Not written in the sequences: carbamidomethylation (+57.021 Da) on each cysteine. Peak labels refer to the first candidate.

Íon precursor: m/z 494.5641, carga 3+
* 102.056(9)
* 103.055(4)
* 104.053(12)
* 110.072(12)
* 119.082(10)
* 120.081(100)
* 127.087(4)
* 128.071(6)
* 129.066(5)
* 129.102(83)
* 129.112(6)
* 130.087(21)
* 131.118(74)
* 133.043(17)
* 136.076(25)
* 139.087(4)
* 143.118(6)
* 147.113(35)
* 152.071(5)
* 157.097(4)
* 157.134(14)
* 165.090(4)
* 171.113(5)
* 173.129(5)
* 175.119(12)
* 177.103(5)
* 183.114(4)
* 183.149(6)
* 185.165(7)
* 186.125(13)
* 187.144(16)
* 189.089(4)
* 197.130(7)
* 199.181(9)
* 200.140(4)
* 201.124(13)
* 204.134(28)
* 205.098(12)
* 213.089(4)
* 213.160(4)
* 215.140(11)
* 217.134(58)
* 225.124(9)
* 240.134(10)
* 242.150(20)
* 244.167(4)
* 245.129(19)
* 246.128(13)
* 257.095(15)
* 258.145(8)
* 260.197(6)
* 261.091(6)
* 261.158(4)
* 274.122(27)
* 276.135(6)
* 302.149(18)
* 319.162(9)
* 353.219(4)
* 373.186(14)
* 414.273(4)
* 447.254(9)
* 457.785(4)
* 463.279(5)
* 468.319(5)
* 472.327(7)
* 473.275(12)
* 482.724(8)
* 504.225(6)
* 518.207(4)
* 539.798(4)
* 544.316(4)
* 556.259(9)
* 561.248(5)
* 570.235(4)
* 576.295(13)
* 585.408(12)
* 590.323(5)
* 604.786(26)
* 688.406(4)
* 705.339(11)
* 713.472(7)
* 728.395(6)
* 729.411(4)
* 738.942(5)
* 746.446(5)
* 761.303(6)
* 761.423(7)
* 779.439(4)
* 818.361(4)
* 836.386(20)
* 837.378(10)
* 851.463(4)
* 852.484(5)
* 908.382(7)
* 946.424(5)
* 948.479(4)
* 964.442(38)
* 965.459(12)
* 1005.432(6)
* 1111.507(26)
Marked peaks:
* 147.113 = y1
* 204.134 = y2
* 319.162 = y3
* 447.254 = y4
* 576.295 = y5
* 705.339 = y6
* 836.386 = y7
* 964.442 = y9
* 482.724 = y9^2
* 1111.507 = y10
* 556.259 = y10^2
* 604.786 = y11^2
* 274.122 = b2
* 129.102 = y1-H2O
* 130.087 = y1-NH3
* 186.125 = y2-H2O
* 946.424 = y9-H2O
* 246.128 = a2
* 276.135 = int. FGA
* 302.149 = int. PFG
* 373.186 = int. PFGA
* 504.225 = int. PFGAM
* 102.056 = imm E
* 104.053 = imm M
* 120.081 = imm F
* 133.043 = imm C(cam)
Top hit: ICPFGAMEEKDGK
Match probability: 99%
Other possibilities: none
Mods: only the fixed ones | Calculated mass: 1480.6690 Da | Intensity explained: 47% | Cleavages seen: 10 of 12 | Taxon: Anaerostipes caccae | Measured neutral mass: 1480.670 Da

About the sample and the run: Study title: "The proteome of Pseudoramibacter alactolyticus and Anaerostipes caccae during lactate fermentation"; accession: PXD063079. The study's record names Anaerostipes caccae and Pseudoramibacter alactolyticus. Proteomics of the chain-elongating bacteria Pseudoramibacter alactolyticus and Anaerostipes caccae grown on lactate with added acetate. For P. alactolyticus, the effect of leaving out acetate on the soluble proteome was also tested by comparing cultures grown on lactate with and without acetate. Recorded for this sample: material: cells; time: mid-exponential phase. The protein sample was treated with trypsin for digestion. MS instrument: Q Exactive | fragmentation: HCD.